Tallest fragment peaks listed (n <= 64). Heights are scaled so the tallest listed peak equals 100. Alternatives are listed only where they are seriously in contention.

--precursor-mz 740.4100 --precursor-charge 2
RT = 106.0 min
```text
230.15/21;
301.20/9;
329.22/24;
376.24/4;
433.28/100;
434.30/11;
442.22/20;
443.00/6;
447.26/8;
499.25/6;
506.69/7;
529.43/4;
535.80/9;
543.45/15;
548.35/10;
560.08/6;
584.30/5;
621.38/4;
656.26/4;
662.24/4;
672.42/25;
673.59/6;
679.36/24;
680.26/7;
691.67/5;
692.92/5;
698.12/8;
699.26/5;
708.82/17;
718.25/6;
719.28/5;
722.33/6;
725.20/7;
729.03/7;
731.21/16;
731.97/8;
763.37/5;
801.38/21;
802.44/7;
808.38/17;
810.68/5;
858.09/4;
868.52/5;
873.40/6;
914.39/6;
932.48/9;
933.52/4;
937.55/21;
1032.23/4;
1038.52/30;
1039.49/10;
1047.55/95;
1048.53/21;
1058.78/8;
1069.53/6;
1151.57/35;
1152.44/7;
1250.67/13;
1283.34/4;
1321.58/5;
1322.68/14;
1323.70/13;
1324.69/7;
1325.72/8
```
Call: [+229.1629]-VITEEMN[+0.9840]GK[+229.1629] 99%
Modifications: a TMT 6/10/11-plex tag on the N-terminus, deamidation on N7 and a TMT 6/10/11-plex tag on K9
Formula: C58[13C]8H112N12[15N]2O21S
Precursor mass error: -0.1 ppm
Bond coverage: 8 of 8
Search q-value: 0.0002
Protein: Band 4.1-like protein 2 (EPB41L2, O43491)
Location: 704-712
Residues the ladder does not order: none
Explained peaks: 433.28 y2, 1047.55 b7, 1151.57 y8, 1038.52 y7, 672.42 b4, 679.36 y4, 329.22 b1, 1048.53 b7 13C, 801.38 b5, 937.55 y6, 442.22 b2, 808.38 y5, 731.21 precursor-H2O^2, 543.45 b3, 434.30 y2 13C, 1039.49 y7 13C, 548.35 y3, 932.48 b6, 301.20 a1, 802.44 b5 13C, 1152.44 y8 13C, 680.26 y4 13C, 673.59 b4 13C, 914.39 b6-H2O, 376.24 y1, 662.24 y4-NH3, 933.52 b6 13C

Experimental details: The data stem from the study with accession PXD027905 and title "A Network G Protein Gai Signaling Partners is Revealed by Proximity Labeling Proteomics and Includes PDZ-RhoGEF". Sample origin: Homo sapiens. Protease: trypsin. These are CID spectra acquired on Orbitrap Fusion. Fragment tolerance: 0.5 m/z.